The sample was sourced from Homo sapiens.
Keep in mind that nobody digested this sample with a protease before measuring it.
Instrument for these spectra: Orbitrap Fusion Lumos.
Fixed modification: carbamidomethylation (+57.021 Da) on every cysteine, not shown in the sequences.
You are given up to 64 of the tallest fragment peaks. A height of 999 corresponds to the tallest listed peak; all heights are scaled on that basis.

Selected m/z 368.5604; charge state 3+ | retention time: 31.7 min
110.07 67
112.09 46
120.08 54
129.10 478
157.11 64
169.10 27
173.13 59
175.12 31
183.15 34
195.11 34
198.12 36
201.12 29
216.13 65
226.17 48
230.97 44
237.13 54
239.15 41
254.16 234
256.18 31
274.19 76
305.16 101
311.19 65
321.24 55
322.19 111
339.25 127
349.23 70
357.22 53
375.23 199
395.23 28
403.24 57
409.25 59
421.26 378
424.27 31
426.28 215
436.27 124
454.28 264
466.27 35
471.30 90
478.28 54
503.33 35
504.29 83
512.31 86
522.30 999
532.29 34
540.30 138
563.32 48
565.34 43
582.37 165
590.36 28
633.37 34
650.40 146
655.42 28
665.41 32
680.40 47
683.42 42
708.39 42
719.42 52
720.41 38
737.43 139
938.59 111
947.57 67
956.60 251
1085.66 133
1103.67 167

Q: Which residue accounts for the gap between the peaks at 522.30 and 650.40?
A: The interval measures 128.10 and matches lysine (K), residue mass 128.09.

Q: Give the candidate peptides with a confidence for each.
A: RPLSKTVRF
How sure: 0.99

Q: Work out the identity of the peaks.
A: 112.09 (R-NH3 immonium), 120.08 (F immonium), 173.13 (internal-LS-CO), 175.12 (b3-H2O++), 198.12 (internal-SK-H2O), 201.12 (internal-LS), 216.13 (internal-SK), 226.17 (a2+), 237.13 (b2-NH3+), 254.16 (b2+), 305.16 (y2-NH3+), 322.19 (y2+), 339.25 (a3+), 349.23 (b3-H2O+), 357.22 (internal-TVR), 421.26 (y3+), 426.28 (a4+), 436.27 (b4-H2O+), 454.28 (b4+), 504.29 (y4-H2O+), 522.30 (y4+), 565.34 (b5-NH3+), 582.37 (b5+), 633.37 (y5-NH3+), 650.40 (y5+), 655.42 (a6+), 665.41 (b6-H2O+), 683.42 (b6+), 719.42 (y6-H2O+), 720.41 (y6-NH3+), 737.43 (y6+), 938.59 (b8+), 947.57 (y8+), 1103.67 (prec+)
Likely co-fragmented peptide: RVFHPAFTK, 3+, precursor 368.21. Ions: 256.18 (b2+), 395.23 (y3+), 403.24 (b3+), 466.27 (y4+), 540.30 (b4+), 563.32 (y5+), 708.39 (b6+)